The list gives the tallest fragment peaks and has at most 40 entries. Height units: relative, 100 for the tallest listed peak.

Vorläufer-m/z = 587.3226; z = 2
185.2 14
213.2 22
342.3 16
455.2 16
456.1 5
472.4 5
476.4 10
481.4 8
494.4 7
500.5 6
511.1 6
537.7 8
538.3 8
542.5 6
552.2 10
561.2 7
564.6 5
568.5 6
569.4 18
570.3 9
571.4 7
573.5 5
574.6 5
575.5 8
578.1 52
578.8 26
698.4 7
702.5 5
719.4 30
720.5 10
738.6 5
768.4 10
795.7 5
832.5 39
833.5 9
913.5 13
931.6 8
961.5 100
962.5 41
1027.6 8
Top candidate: VIELQDTVEK
How sure: 99%
Lower-ranked matches: none
Modified residues: none
Formula: C51H88N12O19
Precursor mass error: +1.5 ppm
Share of listed intensity explained: 68%
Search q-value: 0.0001
Precursor neutral mass: 1172.631 Da
Fragment ions:
mz,ion
961.5,y8
578.1,p-H2O^2
962.5,y8 iso1
832.5,y7
719.4,y6
213.2,b2
342.3,b3
455.2,b4
185.2,a2
720.5,y6 iso1
476.4,y4
833.5,y7 iso1
1027.6,b9
481.4,y8^2
698.4,b6
472.4,y8-H2O^2
456.1,b4 iso1
702.5,y6-NH3

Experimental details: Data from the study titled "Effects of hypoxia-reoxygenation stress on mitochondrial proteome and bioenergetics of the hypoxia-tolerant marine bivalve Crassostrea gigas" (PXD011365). This sample is of Magallana gigas origin. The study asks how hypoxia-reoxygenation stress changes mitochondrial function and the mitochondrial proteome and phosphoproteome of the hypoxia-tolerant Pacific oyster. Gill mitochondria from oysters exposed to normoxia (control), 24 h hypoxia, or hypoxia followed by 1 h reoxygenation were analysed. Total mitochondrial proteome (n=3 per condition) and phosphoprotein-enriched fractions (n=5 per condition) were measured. Experimental condition: material: gill mitochondria; extract: phosphoprotein-enriched mitochondrial proteins. The protease used was trypsin. Fragment m/z values are accurate only to about 0.5.